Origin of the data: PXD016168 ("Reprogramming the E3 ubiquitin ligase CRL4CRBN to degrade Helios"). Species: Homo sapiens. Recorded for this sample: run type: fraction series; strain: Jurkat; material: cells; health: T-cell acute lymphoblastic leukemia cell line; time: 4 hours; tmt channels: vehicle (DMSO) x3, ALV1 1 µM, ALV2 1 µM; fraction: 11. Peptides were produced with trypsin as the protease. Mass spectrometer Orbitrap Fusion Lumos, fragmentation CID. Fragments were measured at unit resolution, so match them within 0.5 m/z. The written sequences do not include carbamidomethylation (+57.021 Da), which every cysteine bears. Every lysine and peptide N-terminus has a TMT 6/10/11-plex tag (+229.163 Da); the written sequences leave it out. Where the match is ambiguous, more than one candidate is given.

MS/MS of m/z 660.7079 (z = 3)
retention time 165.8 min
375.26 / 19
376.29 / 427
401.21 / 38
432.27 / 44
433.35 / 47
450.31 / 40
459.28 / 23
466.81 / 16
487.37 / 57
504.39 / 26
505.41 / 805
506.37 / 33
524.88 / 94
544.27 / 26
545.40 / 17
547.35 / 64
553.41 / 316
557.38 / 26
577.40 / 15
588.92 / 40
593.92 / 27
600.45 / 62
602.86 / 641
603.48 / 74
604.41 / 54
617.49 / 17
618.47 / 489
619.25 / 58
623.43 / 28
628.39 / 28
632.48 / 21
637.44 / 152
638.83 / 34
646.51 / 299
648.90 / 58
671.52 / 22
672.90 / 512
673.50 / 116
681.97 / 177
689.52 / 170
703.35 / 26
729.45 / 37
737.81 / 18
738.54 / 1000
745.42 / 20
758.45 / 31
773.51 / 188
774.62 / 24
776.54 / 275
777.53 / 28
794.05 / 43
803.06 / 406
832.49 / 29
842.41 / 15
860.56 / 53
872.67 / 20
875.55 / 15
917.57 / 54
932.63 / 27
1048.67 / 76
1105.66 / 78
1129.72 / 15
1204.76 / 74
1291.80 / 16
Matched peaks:
- y1, 376.29
- b7-H2O++, 450.31
- b7++, 459.28
- y2-H2O, 487.37
- y2, 505.41
- y2 13C, 506.37
- b8++, 524.88
- b3, 547.35
- b9++, 553.41
- b10-H2O++, 593.92
- y3-H2O, 600.45
- b10++, 602.86
- y3, 618.47
- a4, 632.48
- b11-H2O++, 637.44
- b11++, 646.51
- y4-H2O, 671.52
- b12-H2O++, 672.90
- b12++, 681.97
- y4, 689.52
- b13-H2O++, 729.45
- b13++, 738.54
- y5-H2O, 758.45
- b5, 773.51
- b5 13C, 774.62
- y5, 776.54
- y5 13C, 777.53
- b14-H2O++, 794.05
- b14++, 803.06
- b6, 860.56
- b7, 917.57
- y7, 932.63
- b8, 1048.67
- b9, 1105.66
- b10, 1204.76
- b11, 1291.80
Interpretation: TSELLSGMGVSALEK, 99%
Mods: only the fixed ones
Formula: C80[13C]8H152N18[15N]2O28S
Matched intensity: 88%
Cleavages seen: 11 of 14
Organism: Homo sapiens
Measured neutral mass: 1979.102 Da
Order not shown by the fragments: T1-E3